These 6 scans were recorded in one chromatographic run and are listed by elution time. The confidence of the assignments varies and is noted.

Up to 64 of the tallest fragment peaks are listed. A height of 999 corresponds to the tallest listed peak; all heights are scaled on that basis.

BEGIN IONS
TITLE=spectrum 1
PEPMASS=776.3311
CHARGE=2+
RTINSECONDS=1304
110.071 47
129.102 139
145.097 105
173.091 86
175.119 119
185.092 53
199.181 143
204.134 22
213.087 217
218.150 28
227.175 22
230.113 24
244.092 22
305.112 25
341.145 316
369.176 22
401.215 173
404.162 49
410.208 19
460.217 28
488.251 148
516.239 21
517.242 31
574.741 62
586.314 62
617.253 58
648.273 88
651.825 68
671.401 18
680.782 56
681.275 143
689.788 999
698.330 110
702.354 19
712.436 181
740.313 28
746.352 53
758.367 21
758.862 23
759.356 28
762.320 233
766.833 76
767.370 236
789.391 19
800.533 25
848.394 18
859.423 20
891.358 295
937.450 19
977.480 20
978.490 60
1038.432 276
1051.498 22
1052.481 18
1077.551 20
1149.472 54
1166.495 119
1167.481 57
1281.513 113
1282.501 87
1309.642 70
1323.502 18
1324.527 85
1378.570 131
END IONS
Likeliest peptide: ATPDQFENC[Carbamidomethyl]SPER picked at isotope +1 (confidence 99%)
Bond coverage: 11 of 12 | Protein's organism: Psylliodes chrysocephalus
What each peak is: 145.097 [a2]; 173.091 [b2]; 175.119 [y1]; 185.092 [int SP]; 213.087 [int PD]; 244.092 [int DQ]; 341.145 [int PDQ]; 401.215 [y3]; 488.251 [y4]; 574.741 [y9-H2O++]; 617.253 [int PDQFE]; 648.273 [y5]; 680.782 [y11-H2O++]; 681.275 [y11-NH3++]; 689.788 [y11++]; 740.313 [y12++]; 762.320 [y6]; 766.833 [p-H2O++]; 891.358 [y7]; 1038.432 [y8]; 1149.472 [y9-NH3]; 1166.495 [y9]; 1281.513 [y10]; 1378.570 [y11]

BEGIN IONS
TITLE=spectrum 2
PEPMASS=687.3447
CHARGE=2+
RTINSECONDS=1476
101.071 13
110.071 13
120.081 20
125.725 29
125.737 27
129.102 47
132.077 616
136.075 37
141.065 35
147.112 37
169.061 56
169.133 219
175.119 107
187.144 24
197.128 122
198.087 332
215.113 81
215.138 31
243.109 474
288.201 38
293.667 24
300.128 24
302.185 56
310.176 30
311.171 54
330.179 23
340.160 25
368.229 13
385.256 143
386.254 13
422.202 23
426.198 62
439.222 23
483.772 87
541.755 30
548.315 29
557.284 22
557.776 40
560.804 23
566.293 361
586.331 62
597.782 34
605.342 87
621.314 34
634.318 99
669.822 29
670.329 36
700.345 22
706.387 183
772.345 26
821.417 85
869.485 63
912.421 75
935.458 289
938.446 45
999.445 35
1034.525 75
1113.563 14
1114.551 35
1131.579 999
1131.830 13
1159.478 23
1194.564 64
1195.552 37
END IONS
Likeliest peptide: [Carbamidomethyl]-GQPVNDTGYPIR (confidence 65%)
What each peak is: 101.071 [Q immonium]; 136.075 [Y immonium]; 169.133 [int PV-CO]; 175.119 [y1]; 197.128 [int PV]; 215.113 [a2]; 243.109 [b2]; 288.201 [y2]; 311.171 [int PVN]; 340.160 [b3]; 368.229 [y3-NH3]; 385.256 [y3]; 422.202 [b4-NH3]; 426.198 [int PVND]; 548.315 [y4]; 557.284 [y10-H2O++]; 557.776 [y10-NH3++]; 566.293 [y10++]; 605.342 [y5]; 621.314 [y11-H2O++]; 706.387 [y6]; 821.417 [y7]; 935.458 [y8]; 1034.525 [y9]; 1113.563 [y10-H2O]; 1114.551 [y10-NH3]; 1131.579 [y10]

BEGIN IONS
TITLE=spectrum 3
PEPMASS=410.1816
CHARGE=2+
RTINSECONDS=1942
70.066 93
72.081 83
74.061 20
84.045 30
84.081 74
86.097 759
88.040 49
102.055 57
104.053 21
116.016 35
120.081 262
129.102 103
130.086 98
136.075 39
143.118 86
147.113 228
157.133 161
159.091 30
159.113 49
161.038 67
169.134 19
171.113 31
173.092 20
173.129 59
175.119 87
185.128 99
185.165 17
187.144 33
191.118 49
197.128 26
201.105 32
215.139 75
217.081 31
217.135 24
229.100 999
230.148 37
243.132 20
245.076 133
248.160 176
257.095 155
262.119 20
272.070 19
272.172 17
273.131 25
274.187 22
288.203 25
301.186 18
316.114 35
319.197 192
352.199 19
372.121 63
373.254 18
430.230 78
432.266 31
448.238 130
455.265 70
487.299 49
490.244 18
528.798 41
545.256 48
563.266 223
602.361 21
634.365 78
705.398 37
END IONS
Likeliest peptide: C[Pyro-carbamidomethyl]LDEATK (confidence 75%)
What each peak is: 74.061 [T immonium]; 84.045 [E-H2O immonium]; 84.081 [K-NH3 immonium]; 86.097 [L/I immonium]; 88.040 [D immonium]; 102.055 [E immonium]; 116.016 [a1]; 129.102 [y1-H2O]; 130.086 [y1-NH3]; 147.113 [y1]; 173.092 [int AT]; 217.081 [int DE-CO]; 229.100 [a2]; 230.148 [y2-H2O]; 245.076 [int DE]; 248.160 [y2]; 257.095 [b2]; 273.131 [y5-H2O++]; 301.186 [y3-H2O]; 316.114 [int DEA]; 319.197 [y3]; 372.121 [b3]; 430.230 [y4-H2O]; 448.238 [y4]; 545.256 [y5-H2O]; 563.266 [y5]

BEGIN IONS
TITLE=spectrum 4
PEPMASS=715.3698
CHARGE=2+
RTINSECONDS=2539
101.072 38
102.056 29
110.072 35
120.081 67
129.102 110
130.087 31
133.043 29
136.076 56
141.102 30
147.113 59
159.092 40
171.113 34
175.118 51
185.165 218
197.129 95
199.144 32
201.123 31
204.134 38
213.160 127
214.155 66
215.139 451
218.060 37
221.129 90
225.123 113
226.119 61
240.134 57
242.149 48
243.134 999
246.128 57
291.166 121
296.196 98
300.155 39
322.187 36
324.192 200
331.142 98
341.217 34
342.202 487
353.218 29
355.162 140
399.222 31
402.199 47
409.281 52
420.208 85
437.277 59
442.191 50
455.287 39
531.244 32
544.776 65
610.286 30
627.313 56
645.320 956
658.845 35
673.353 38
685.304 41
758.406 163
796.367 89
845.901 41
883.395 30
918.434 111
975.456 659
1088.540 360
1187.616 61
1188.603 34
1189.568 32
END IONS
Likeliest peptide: no reliable match

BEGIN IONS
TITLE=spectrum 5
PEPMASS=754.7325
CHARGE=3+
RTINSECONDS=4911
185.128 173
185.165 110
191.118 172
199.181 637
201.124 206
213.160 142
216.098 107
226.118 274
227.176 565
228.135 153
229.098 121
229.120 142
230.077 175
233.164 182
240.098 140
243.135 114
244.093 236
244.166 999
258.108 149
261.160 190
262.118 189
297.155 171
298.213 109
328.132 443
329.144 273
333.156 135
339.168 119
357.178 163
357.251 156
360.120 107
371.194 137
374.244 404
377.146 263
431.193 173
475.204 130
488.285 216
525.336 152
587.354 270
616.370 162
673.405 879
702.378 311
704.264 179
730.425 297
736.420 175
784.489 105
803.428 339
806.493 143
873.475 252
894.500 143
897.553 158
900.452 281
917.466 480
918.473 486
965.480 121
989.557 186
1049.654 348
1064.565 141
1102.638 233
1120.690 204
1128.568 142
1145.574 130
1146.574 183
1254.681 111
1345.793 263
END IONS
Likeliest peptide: C[Pyro-carbamidomethyl]LAFNDVNPQAPVHFLVIPK (confidence 40%)
What each peak is: 229.098 [a2]; 244.166 [y2]; 297.155 [int PQA]; 328.132 [b3]; 329.144 [int NDV]; 333.156 [int AFN]; 357.251 [y3]; 377.146 [int FND]; 475.204 [b4]; 525.336 [y9++]; 616.370 [y11-NH3++]; 673.405 [y12++]; 704.264 [b6]; 730.425 [y13++]; 894.500 [y16++]; 1049.654 [y9]; 1120.690 [y10]; 1345.793 [y12]

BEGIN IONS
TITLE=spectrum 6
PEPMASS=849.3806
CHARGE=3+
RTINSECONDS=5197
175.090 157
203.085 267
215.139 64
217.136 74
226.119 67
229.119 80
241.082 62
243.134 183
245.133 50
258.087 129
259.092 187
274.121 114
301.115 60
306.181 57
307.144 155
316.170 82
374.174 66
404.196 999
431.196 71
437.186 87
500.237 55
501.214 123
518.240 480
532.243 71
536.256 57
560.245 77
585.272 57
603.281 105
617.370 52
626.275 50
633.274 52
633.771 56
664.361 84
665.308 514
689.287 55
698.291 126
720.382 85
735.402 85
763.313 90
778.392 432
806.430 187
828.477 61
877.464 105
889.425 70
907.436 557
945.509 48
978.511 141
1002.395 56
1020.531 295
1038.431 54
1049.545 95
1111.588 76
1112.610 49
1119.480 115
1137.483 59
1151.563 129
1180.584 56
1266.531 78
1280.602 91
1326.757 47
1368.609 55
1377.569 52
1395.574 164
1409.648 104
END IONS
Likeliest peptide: AMIDTAC[Carbamidomethyl]SSTVEEMLEIFNPC[Carbamidomethyl]K (confidence 99%)
Bond coverage: 16 of 21 | Protein's organism: Psylliodes chrysocephalus
What each peak is: 175.090 [a2]; 203.085 [b2]; 215.139 [int LE-CO]; 217.136 [int MI-CO]; 229.119 [int ID]; 241.082 [int EE-H2O]; 243.134 [int LE]; 245.133 [int MI]; 259.092 [int EE]; 307.144 [y2]; 316.170 [b3]; 374.174 [int EML]; 404.196 [y3]; 431.196 [b4]; 501.214 [y4-NH3]; 518.240 [y4]; 532.243 [b5]; 585.272 [b6-H2O]; 603.281 [b6]; 665.308 [y5]; 763.313 [b7]; 778.392 [y6]; 889.425 [y7-H2O]; 907.436 [y7]; 1038.431 [b10]; 1119.480 [b11-H2O]; 1137.483 [b11]; 1151.563 [y9]; 1266.531 [b12]; 1280.602 [y10]; 1377.569 [b13-H2O]; 1395.574 [b13]; 1409.648 [y11]

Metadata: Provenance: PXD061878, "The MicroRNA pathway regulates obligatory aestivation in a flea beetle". The origin of the sample is Psylliodes chrysocephalus. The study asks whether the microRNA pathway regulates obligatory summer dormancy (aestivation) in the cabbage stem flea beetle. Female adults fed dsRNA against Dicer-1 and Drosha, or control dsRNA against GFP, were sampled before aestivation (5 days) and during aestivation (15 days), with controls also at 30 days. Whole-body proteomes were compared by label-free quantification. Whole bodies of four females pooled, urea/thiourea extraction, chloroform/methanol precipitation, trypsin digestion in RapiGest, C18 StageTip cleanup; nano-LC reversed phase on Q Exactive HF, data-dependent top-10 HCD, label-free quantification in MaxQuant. The sample: material: whole body, adult females (pool of 4). Proteins were proteolysed with trypsin. Tandem mass spectra were obtained by HCD.